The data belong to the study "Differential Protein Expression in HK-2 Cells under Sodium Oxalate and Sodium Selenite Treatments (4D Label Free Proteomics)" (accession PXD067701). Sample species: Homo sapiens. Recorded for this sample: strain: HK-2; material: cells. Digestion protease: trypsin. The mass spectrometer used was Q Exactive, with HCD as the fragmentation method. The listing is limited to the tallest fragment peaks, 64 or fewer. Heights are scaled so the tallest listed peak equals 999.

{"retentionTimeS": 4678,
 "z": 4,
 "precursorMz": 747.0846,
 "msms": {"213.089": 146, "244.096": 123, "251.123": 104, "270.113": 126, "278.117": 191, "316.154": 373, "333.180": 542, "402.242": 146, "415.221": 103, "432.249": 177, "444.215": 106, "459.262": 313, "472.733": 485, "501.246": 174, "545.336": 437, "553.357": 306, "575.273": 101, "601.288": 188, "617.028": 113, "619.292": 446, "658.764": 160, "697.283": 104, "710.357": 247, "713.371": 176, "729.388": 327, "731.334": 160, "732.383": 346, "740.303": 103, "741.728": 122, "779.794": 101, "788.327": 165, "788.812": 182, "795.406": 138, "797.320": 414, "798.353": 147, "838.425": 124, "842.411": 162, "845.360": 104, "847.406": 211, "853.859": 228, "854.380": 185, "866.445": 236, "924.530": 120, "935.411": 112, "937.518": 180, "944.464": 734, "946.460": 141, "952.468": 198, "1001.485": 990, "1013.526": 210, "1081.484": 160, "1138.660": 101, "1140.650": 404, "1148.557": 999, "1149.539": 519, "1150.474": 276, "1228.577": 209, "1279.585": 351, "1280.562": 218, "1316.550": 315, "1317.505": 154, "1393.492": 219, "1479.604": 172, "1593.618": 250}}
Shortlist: {"SLDQTDMHGDSEYNIMFGPDIC(cam)GPGTK": 0.99}
Modifications: carbamidomethylation on C22
Chemical formula: C125H189N33O46S3
Calculated mass: 2984.2627 Da
Matched intensity: 52%
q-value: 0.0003
From protein: Calreticulin (CALR, P27797)
Residues: 116-142
Protein's organism: Homo sapiens
Residues the ladder does not order: S1-D3, T5-E12, P24-K27
Assigned peaks: 213.089 = PD internal | 244.096 = DQ internal | 270.113 = GPD internal | 278.117 = YN internal | 316.154 = b3 | 402.242 = y4 | 444.215 = b4 | 459.262 = y5 | 472.733 = y9^2+ | 501.246 = y10^2+ | 601.288 = y6-18 | 619.292 = y6 | 658.764 = b12^2+ | 732.383 = y7 | 740.303 = b13^2+ | 788.327 = b14-18^2+ | 788.812 = b14-17^2+ | 797.320 = b14^2+ | 845.360 = b15-17^2+ | 847.406 = y8 | 853.859 = b15^2+ | 944.464 = y9 | 1001.485 = y10 | 1148.557 = y11 | 1279.585 = y12 | 1479.604 = b13 | 1593.618 = b14